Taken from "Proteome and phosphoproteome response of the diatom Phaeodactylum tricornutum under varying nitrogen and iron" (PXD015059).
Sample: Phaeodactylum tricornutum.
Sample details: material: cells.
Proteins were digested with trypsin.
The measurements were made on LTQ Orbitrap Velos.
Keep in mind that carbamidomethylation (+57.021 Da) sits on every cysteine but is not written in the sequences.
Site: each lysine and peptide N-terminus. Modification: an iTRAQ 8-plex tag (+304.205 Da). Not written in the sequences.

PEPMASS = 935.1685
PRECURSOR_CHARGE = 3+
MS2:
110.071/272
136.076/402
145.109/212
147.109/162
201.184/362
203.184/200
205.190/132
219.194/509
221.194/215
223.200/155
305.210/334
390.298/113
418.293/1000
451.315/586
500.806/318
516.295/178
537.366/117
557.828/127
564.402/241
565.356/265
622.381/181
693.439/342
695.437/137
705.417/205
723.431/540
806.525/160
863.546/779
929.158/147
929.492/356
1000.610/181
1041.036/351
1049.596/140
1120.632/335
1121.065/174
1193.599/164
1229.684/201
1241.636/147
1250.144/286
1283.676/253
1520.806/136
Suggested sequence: LFGTPGTAAYYQDNHGIEIK
Confidence: 99%
Matched intensity: 75%
Bonds covered: 15 of 19
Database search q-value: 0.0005
Organism: Phaeodactylum tricornutum
Order taken from the database: P5-A8, Y11-Q12
Labelled peaks:
mz,ion
110.071,immonium H
136.076,immonium Y
305.210,intact tag
390.298,a1
418.293,b1
451.315,y1
500.806,y6^2
537.366,a2
557.828,y7^2
564.402,y2
565.356,b2
622.381,b3
693.439,y3
695.437,a4
705.417,b4-H2O
723.431,b4
806.525,y4
863.546,y5
929.158,parent-H2O^3
929.492,parent-NH3^3
1000.610,y6
1041.036,y16^2
1049.596,b8
1120.632,b9
1193.599,y19^2
1229.684,y8
1283.676,b10
1520.806,y10